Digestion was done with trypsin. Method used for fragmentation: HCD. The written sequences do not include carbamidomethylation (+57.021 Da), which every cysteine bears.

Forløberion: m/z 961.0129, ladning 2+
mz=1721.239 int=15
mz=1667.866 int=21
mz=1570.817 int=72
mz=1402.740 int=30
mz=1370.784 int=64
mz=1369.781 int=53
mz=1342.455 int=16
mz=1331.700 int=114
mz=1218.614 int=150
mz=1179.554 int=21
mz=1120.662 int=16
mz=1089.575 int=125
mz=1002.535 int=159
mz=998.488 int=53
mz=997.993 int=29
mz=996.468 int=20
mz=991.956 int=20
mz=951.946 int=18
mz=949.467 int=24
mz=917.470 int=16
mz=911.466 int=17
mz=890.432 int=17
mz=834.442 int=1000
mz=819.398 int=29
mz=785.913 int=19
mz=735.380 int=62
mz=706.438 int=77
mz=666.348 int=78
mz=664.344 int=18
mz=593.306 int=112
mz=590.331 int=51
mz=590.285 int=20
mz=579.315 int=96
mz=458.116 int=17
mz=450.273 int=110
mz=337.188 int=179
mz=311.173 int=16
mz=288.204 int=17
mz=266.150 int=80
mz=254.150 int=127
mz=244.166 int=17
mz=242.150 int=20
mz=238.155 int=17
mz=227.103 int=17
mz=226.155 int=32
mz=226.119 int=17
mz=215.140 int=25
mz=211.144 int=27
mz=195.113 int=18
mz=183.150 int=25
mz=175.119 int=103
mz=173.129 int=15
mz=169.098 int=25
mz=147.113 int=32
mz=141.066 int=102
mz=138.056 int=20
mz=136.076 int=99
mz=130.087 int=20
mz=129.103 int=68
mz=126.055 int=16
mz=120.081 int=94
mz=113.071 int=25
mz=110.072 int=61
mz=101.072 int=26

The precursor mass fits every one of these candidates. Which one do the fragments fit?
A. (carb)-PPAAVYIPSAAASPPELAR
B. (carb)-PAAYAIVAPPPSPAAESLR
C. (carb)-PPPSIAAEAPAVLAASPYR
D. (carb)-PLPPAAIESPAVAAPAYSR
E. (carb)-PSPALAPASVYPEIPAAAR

D ((carb)-PLPPAAIESPAVAAPAYSR). Matched b and y ion counts: 2 for A, 3 for B, 4 for C, 17 for D and 2 for E.

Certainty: 99%
Explained peaks:
- 113.07: a1
- 136.08: immonium Y
- 141.07: b1
- 169.10: PA internal
- 175.12: y1
- 183.15: LP-CO internal
- 195.11: PP internal
- 211.14: LP internal
- 226.16: a2
- 242.15: AVA internal
- 254.15: b2
- 266.15: PPA internal
- 311.17: AAPA internal
- 337.19: PPAA internal
- 450.27: PPAAI internal
- 579.32: PPAAIE internal
- 590.33: b6
- 593.31: y5
- 664.34: y6
- 666.35: y13++
- 735.38: y7
- 785.91: y16++
- 834.44: y8
- 1002.54: y10
- 1089.58: y11
- 1218.61: y12
- 1331.70: y13
- 1402.74: y14
- 1570.82: y16
- 1667.87: y17